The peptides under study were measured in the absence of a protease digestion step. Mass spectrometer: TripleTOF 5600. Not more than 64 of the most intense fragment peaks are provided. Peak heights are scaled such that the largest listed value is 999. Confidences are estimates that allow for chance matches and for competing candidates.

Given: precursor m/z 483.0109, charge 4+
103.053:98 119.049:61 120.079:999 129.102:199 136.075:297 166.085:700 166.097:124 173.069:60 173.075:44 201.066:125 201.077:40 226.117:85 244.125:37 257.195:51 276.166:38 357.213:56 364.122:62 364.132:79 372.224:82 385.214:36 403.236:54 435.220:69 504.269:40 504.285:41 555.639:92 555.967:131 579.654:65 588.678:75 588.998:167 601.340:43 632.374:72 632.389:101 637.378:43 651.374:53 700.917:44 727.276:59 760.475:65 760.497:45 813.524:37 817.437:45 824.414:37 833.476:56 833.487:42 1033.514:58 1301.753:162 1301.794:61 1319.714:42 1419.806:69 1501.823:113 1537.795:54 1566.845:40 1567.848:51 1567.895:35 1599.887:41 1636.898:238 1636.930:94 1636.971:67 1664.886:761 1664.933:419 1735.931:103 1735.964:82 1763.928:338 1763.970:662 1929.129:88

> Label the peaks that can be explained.
166.085 is y1 +F, 257.195 is b2 +KK, 129.102 is b2++, 372.224 is b3 +D, 632.374 is b5 +IF, 760.475 is b6 +K, 1301.753 is b11, 651.374 is b11++, 1501.823 is b13 +PC, 1664.886 is b14 +Y, 555.639 is b14+++, 1763.970 is b15 +V, 824.414 is b14-NH3++, 1636.898 is a14, 1735.964 is a15, 173.075 is int(PC-CO), 201.066 is int(PC), 244.125 is int(KD), 276.166 is int(FK), 357.213 is int(KDI), 364.132 is int(PCY), 504.285 is int(KDIF), 120.079 is F immonium, 136.075 is Y immonium, 555.967 is b14+++ iso1

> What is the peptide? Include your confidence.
{"KKDIFKANKEVPCYVF": 0.99}

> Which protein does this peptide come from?
Cation-independent mannose-6-phosphate receptor (IGF2R, P11717), residues 162 to 177.

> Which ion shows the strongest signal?
Ion: F immonium. m/z: 120.079. Corresponds to the immonium ion of phenylalanine.

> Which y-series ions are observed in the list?
y1.

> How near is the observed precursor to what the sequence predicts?
By calculation the m/z is 483.0130, which means an error of -4.4 ppm.